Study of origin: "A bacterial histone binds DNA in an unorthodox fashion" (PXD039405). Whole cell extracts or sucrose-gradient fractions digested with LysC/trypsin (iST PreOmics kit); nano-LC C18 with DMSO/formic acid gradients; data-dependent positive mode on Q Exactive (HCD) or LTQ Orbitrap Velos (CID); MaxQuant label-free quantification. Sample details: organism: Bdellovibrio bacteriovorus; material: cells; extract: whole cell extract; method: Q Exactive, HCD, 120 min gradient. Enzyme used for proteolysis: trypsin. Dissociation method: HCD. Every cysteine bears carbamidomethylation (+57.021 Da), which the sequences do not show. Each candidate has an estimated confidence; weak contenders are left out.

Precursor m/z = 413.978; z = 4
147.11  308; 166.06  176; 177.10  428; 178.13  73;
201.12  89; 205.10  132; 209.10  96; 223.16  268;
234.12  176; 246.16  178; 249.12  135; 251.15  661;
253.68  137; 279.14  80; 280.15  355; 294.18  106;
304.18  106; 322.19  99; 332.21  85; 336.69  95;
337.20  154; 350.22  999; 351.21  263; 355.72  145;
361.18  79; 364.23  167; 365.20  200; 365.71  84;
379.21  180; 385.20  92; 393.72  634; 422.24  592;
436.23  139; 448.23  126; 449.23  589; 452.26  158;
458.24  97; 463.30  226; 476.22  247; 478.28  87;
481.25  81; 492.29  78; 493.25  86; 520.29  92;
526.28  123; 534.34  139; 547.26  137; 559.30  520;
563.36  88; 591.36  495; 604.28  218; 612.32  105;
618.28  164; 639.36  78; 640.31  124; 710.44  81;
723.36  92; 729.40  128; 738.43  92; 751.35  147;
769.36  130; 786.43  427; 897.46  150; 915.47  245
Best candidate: VIHLAGFEGGLHAGFK
Chance of being right: 99%
Not ruled out: nothing close
Calculated mass: 1651.8835 Da
Cleavages seen: 12 of 15
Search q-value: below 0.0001
From protein: Putative PmbA-related protein (Q9AG91)
Location: 79-94
Species: Bdellovibrio bacteriovorus
Residues whose order the peaks leave open: V1-H3, A13-G14
Labelled peaks:
147.11  308 y1; 166.06  176 ?; 177.10  428 int. GF-CO; 178.13  73 ?;
201.12  89 ?; 205.10  132 int. GF; 209.10  96 int. HA; 223.16  268 int. IH-CO;
234.12  176 ?; 246.16  178 ?; 249.12  135 ?; 251.15  661 int. IH;
253.68  137 ?; 279.14  80 ?; 280.15  355 y5^2; 294.18  106 y2;
304.18  106 ?; 322.19  99 int. HLA; 332.21  85 b3-H2O; 336.69  95 y6^2;
337.20  154 ?; 350.22  999 b3; 351.21  263 ?; 355.72  145 ?;
361.18  79 ?; 364.23  167 int. IHL; 365.20  200 ?; 365.71  84 ?;
379.21  180 int. HLAG; 385.20  92 ?; 393.72  634 y8^2; 422.24  592 y4;
436.23  139 ?; 448.23  126 ?; 449.23  589 y9-H2O^2; 452.26  158 ?;
458.24  97 y9^2; 463.30  226 b4; 476.22  247 ?; 478.28  87 ?;
481.25  81 ?; 492.29  78 ?; 493.25  86 ?; 520.29  92 ?;
526.28  123 ?; 534.34  139 b5; 547.26  137 ?; 559.30  520 y5;
563.36  88 a6; 591.36  495 b6; 604.28  218 ?; 612.32  105 ?;
618.28  164 ?; 639.36  78 ?; 640.31  124 ?; 710.44  81 a7;
723.36  92 ?; 729.40  128 y7; 738.43  92 b7; 751.35  147 ?;
769.36  130 ?; 786.43  427 y8; 897.46  150 y9-H2O; 915.47  245 y9